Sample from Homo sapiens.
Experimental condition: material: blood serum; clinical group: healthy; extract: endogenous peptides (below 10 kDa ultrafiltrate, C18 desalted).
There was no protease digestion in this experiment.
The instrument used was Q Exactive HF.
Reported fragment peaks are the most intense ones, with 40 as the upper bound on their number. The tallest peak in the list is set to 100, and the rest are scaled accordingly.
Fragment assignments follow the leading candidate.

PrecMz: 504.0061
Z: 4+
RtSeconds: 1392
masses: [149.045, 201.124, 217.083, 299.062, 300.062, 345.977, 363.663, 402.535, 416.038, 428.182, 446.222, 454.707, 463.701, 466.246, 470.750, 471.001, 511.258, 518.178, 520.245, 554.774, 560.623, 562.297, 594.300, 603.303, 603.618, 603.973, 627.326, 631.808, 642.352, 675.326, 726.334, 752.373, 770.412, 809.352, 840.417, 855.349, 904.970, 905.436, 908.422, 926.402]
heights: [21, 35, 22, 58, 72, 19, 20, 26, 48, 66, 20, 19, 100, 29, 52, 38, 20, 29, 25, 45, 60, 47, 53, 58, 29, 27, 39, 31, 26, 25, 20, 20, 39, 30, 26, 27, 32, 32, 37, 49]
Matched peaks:
mz,ion
752.373,y13^2+
363.663,b6^2+
855.349,b7
428.182,b7^2+
926.402,b8
463.701,b8^2+
520.245,b9^2+
840.417,b14^2+
560.623,b14^3+
Top hit: SHRESEEALQKRLDEVS
Probability: 90%
Intensity explained: 27%
Bond coverage: 6 of 16
Protein match: Ribosome-binding protein 1 (RRBP1, Q9P2E9)
Residues: 872-888
Taxon: Homo sapiens
Neutral mass: 2011.995 Da